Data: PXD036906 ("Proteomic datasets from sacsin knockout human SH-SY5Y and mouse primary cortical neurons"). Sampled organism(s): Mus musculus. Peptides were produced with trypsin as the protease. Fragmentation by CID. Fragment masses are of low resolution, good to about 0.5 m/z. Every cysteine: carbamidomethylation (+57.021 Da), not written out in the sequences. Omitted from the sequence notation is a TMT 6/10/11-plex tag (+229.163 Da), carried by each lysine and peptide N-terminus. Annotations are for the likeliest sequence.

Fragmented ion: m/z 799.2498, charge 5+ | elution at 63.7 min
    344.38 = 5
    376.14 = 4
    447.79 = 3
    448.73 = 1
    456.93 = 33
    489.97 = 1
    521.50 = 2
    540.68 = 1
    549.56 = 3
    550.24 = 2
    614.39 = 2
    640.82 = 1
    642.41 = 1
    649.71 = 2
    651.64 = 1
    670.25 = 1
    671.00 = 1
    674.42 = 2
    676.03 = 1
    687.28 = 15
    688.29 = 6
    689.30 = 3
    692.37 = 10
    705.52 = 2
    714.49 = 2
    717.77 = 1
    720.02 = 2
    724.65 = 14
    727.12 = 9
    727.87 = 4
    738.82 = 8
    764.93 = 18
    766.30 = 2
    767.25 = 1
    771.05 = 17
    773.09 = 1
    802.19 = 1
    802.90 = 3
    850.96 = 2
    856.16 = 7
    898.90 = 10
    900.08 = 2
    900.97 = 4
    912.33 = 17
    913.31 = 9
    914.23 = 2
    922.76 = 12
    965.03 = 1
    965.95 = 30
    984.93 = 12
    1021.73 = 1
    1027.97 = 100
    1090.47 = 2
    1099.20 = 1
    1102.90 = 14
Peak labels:
376.14  y1
687.28  y4
344.38  y4++
912.33  y6
456.93  y6++
614.39  y9++
850.96  y13++
727.12  b15+++
764.93  b16+++
922.76  b20+++
965.95  b21+++
1102.90  b25+++
1027.97  b23+++ or y17-NH3++
688.29  y4 M+1
913.31  y6 M+1
Matches: {"KKPQSAVYSTGSSGILLCEAEGEPQPTIK": "99%"}
Source protein: Neural cell adhesion molecule L1-like protein (Chl1, P70232)
Position in protein: 335-363
Residues the ladder does not order: K1-I15, L17-A20, G22-E23, P24-Q25, P26-I28